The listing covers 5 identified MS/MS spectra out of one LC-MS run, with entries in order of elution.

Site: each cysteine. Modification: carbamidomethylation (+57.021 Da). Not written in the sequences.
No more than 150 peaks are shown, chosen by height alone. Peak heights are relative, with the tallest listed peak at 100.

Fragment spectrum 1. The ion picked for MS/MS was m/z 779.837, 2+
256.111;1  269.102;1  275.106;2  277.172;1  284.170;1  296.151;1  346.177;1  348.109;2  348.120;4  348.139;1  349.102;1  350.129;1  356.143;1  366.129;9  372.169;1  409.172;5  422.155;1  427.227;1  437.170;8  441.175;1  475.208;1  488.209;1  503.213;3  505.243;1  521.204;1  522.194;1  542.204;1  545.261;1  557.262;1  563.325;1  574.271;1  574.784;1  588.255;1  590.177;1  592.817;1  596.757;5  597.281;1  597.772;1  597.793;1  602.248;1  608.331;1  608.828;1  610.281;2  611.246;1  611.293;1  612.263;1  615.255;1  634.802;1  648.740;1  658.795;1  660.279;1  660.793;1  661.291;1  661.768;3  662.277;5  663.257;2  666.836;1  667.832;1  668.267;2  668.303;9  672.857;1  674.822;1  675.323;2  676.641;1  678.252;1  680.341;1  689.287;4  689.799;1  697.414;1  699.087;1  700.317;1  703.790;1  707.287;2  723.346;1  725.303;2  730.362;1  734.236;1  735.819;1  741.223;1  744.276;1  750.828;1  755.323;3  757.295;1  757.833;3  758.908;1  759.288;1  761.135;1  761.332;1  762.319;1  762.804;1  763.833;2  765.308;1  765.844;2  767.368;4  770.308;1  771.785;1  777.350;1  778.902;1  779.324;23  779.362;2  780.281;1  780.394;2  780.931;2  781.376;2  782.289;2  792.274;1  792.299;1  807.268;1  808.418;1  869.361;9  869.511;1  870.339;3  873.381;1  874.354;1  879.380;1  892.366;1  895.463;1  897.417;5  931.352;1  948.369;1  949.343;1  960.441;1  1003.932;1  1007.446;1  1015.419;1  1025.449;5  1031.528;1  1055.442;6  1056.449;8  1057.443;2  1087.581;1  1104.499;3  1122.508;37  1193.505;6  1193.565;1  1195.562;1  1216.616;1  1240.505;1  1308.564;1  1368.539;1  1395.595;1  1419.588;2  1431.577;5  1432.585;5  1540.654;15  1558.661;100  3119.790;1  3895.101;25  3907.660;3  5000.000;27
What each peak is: 1558.661 p; 1122.508 y9; 366.129 b3; 668.303 y5; 437.170 b4; 409.172 a4; 1025.449 y8; 767.368 y6; 689.287 y12-18^2+; 348.120 b3-18; 1104.499 y9-18; 663.257 b6; 1308.564 y11; 505.243 y4; 879.380 y7-17; 689.799 y12-17^2+; 1193.565 y10; 1007.446 y8-18; 356.143 PEE internal; 488.209 y4-17; 597.281 y10^2+; 1395.595 y12; 792.299 b7
Peptide: YSDAPEEVYNSER
Confidence: very high
Chemical formula: C66H95N17O27
Matched intensity: 43%

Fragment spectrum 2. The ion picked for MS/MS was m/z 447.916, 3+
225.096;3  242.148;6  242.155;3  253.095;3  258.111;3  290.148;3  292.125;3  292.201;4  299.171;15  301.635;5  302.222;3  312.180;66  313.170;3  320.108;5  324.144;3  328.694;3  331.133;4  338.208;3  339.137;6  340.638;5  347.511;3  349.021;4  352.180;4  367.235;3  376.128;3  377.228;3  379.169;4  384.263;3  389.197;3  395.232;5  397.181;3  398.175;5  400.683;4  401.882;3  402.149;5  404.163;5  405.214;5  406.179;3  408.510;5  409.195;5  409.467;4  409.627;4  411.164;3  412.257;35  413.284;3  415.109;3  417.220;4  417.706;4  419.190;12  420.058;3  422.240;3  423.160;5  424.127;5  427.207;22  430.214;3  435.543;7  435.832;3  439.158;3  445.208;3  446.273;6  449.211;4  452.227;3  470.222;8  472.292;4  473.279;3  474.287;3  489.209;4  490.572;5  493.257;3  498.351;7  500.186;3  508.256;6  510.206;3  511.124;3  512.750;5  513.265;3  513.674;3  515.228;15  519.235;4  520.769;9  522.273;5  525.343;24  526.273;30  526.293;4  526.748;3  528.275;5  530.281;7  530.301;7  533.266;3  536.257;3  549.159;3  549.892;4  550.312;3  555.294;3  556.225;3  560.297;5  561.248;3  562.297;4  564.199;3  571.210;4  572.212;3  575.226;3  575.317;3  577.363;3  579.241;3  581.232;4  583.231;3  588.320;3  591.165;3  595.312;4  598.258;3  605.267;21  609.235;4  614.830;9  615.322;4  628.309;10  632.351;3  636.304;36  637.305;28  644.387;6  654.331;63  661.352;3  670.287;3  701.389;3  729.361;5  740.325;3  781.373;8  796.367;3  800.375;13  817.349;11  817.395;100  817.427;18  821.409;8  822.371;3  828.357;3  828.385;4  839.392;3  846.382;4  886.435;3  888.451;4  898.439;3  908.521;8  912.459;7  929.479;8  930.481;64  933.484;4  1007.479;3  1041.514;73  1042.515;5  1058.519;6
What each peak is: 817.395 y6; 1041.514 y8-17; 312.180 y2; 930.481 y7; 654.331 y5; 412.257 b4; 526.273 y4; 525.343 b5; 427.207 y3; 299.171 GLQ internal; 800.375 y6-17; 614.830 y10^2+; 520.769 y8-18^2+; 912.459 y7-18; 508.256 y4-18; 409.195 y6^2+; 395.232 b4-17; 1042.515 y8-17 iso1; 405.214 QLY internal; 400.683 y6-17^2+; 253.095 DH internal; 575.317 b10-18^2+; 384.263 a4
Peptide: LGLQLYQVDHR
Confidence: very high
Chemical formula: C60H96N18O17
Matched intensity: 48%

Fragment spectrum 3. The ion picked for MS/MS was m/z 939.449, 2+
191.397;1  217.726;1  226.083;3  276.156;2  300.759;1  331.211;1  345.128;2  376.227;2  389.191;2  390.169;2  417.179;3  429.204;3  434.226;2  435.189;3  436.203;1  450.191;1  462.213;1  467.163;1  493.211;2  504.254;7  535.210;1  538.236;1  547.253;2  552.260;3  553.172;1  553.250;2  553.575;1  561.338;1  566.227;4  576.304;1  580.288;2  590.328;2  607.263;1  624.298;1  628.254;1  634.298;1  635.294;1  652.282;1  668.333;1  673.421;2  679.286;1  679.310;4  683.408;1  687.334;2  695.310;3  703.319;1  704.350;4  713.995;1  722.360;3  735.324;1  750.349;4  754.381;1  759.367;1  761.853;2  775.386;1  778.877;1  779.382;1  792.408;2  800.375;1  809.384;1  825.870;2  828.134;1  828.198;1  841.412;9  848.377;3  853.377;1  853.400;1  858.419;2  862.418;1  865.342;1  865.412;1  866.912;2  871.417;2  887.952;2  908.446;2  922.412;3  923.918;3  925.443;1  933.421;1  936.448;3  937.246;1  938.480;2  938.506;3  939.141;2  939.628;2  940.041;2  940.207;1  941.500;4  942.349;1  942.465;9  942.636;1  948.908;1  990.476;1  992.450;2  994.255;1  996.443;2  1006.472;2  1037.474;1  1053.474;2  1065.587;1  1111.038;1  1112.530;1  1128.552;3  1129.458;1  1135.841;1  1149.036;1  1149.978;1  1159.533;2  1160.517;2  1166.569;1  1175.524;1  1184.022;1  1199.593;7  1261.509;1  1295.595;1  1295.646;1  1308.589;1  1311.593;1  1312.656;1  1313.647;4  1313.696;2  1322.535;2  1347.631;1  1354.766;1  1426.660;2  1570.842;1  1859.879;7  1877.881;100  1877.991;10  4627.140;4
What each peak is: 1877.881 p; 942.465 y9; 841.412 y8; 1199.593 y11; 704.350 y7; 750.349 b7; 679.310 b6; 566.227 b5; 1128.552 y10; 417.179 b4-18; 936.448 b8; 435.189 b4; 722.360 y13^2+; 276.156 y2; 553.250 WTHQ internal; 434.226 y4; 687.334 y7-17; 1426.660 b13-18; 1295.646 y12-17; 1312.656 y12; 576.304 y6; 538.236 a5; 1037.474 b9; 925.443 y9-17
Peptide: YVGDMLAWTHQAAASEK
Confidence: very high
Chemical formula: C83H124N22O26S
Matched intensity: 51%

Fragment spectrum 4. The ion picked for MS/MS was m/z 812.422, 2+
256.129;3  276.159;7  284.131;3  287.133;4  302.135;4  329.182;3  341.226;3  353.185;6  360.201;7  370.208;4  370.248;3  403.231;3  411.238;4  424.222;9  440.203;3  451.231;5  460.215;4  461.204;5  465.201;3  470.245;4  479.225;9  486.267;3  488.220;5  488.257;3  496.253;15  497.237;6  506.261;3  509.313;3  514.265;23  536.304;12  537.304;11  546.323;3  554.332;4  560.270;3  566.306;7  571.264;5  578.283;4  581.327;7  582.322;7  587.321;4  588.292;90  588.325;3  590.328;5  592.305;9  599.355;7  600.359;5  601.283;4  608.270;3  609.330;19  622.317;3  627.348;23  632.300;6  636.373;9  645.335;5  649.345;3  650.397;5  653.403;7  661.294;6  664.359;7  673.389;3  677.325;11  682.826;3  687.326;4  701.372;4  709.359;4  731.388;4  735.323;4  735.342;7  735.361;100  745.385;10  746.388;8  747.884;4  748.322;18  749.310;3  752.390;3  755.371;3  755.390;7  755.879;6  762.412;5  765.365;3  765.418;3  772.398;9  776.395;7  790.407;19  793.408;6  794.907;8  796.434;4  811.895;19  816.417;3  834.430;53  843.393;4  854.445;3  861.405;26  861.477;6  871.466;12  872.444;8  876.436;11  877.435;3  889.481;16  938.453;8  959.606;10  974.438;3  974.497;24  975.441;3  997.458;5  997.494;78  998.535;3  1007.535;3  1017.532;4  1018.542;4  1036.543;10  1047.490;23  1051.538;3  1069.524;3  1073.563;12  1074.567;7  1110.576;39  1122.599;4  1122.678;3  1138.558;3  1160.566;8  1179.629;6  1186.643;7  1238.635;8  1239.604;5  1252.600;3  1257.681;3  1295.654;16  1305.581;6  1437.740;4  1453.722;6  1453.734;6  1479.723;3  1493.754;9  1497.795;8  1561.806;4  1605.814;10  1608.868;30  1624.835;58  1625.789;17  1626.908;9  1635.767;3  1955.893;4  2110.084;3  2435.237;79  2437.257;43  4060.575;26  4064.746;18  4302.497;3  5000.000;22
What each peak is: 735.361 y6; 588.292 y5; 997.494 y8; 834.430 y7; 1110.576 y9; 627.348 b7; 514.265 b6; 790.407 b8; 609.330 b7-18; 889.481 b9; 1295.654 y11; 496.253 b6-18; 871.466 b9-18; 1036.543 b10; 772.398 b8-18; 1238.635 y10; 872.444 b9-17; 599.355 a7; 360.201 y3; 755.879 y14^2+; 497.237 b6-17; 861.477 a9; 1453.722 y13; 762.412 a8; 600.359 a7 iso1; 571.264 y5-17; 1018.542 b10-18; 287.133 TGQ internal; 329.182 b4; 486.267 a6
Peptide: LGGTGQLYVFPMANR
Confidence: very high
Chemical formula: C73H114N20O20S
Matched intensity: 39%
Further peaks fit a co-eluting peptide: KLQIGCVVEDDKIGTDFLEEK [z=3] - 370.248 b3; 938.453 y8; 1051.538 y9; 1179.629 y10

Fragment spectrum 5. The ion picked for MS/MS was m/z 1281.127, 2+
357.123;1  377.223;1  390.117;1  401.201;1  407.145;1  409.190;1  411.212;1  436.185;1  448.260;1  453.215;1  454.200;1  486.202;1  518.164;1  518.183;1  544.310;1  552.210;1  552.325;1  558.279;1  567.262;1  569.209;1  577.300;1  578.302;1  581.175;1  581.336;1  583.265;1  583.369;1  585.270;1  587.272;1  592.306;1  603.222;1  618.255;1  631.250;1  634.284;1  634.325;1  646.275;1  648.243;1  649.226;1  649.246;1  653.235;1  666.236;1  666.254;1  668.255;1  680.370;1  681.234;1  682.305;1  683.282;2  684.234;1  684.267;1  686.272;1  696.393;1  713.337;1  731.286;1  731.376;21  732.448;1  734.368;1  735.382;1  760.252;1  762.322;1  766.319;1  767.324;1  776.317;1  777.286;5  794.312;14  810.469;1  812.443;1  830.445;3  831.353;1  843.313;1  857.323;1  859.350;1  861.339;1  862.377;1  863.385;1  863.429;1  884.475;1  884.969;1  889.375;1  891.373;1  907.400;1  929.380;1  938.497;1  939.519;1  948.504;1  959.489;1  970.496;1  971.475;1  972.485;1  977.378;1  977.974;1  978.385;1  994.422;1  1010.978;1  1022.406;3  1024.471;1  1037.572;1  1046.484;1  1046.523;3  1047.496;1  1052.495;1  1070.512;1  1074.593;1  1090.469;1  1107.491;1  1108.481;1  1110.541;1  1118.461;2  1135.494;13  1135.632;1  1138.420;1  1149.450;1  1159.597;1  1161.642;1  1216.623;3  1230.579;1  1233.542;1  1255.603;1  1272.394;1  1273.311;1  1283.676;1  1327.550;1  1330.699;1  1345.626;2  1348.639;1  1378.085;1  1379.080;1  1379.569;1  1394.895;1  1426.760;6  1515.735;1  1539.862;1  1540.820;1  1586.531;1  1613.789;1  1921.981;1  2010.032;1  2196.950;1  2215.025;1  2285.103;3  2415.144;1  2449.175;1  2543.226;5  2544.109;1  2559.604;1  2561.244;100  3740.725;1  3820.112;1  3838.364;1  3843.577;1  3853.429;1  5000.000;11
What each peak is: 2561.244 p; 731.376 y7; 794.312 b6; 1135.494 b9; 1426.760 y14; 777.286 b6-17; 1022.406 b8; 830.445 y8; 1046.523 y10; 2285.103 y21; 1216.623 y12; 1118.461 b9-17; 1345.626 b11; 666.254 b5; 448.260 y4; 948.504 y18^2+; 766.319 a6; 377.223 y3; 518.164 CDNQ internal; 891.373 b7; 2010.032 y19; 1515.735 b13; 767.324 a6 iso1; 552.210 b4; 2415.144 b22; 634.325 y6; 959.489 y9; 1107.491 a9; 648.243 b5-18; 585.270 PGEAMV internal; 552.325 PMLPI internal; 884.475 y17^2+; 486.202 PGEAM internal; 649.226 b5-17; 649.246 b5-18 iso1; 409.190 a3; 884.969 y17^2+ iso1; 1159.597 y11; 812.443 y8-18; 577.300 y5
Peptide: IYCDNQPMLPIGLSEVPGEAMVK
Confidence: high
Chemical formula: C112H181N27O35S3
Matched intensity: 79%

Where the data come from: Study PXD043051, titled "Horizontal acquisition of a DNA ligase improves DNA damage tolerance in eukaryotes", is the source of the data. The biological material was derived from Adineta vaga. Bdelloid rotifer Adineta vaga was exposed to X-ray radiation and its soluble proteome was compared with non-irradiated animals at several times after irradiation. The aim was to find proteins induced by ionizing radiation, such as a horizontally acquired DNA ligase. Sample conditions: material: whole animal soluble protein extract. Cleavage enzyme: trypsin. MS/MS acquired on timsTOF Pro.